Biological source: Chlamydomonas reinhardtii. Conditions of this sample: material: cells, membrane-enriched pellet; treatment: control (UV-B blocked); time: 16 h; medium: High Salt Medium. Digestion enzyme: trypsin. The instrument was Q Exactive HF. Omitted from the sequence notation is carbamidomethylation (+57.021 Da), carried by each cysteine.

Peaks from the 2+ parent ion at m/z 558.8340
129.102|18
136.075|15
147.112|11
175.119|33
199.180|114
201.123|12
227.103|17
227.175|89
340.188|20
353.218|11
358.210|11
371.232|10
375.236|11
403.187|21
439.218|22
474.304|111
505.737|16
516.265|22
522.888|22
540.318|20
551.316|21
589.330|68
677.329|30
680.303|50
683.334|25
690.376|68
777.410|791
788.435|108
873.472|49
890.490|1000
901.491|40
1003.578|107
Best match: ILISTDVLSR
Confidence: high
PTMs: none
Theoretical neutral mass: 1115.6550 Da
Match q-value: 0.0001
From protein: RNA helicase (CHLRE_06g306850v5, A0A2K3DRJ8)
Residues: 407-416
Species: Chlamydomonas reinhardtii
Fragment ions: 175.119 = y1 | 375.236 = y3 | 474.304 = y4 | 589.330 = y5 | 690.376 = y6 | 777.410 = y7 | 890.490 = y8 | 1003.578 = y9 | 227.175 = b2 | 358.210 = y3-NH3 | 873.472 = y8-NH3 | 199.180 = a2 | 201.123 = IS internal